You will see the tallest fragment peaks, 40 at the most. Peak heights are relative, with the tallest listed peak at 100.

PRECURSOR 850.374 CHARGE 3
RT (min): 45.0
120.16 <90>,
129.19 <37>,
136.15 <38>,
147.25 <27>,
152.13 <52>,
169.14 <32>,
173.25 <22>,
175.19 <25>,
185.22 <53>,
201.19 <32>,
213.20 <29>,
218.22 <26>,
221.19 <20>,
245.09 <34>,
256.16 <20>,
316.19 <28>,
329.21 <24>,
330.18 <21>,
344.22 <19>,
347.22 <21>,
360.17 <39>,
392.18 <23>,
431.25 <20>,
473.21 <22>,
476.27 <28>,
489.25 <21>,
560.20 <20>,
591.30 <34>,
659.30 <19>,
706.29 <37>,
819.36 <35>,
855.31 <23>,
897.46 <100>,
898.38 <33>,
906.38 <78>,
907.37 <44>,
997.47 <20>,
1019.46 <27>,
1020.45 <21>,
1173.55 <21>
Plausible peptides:
1. LVM[+15.9949]SC[+57.0215]M[+15.9949]TPASDGTFISIDDEEAK	99%
Modified residues: oxidation on M3, carbamidomethylation on C5 and oxidation on M6 | Share of listed intensity explained: 51% | Backbone bonds with an ion: 12 of 22 | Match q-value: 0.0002 | Source protein: NADH-quinone oxidoreductase subunit G (nuoG, Q8XCX2) | Residues: 63-85 | Species: Escherichia coli
Explained peaks:
- 120.16: immonium F
- 129.19: y1-H2O
- 147.25: y1
- 185.22: a2
- 213.20: b2
- 218.22: y2
- 329.21: y3-H2O
- 347.22: y3
- 360.17: b3
- 476.27: y4
- 591.30: y5
- 706.29: y6
- 819.36: y7
- 855.31: b7
- 906.38: y8
- 907.37: y8 iso1
- 1019.46: y9
- 1020.45: y9 iso1

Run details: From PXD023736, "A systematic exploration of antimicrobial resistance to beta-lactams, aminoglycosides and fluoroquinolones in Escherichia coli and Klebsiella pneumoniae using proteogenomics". Taxon: Escherichia coli. Sample conditions: material: cell pellet; medium: Mueller-Hinton II broth; time: overnight culture. Digestion enzyme: trypsin. Spectra from Orbitrap Fusion Lumos, fragmentation method HCD. Fragment m/z values are accurate only to about 0.5.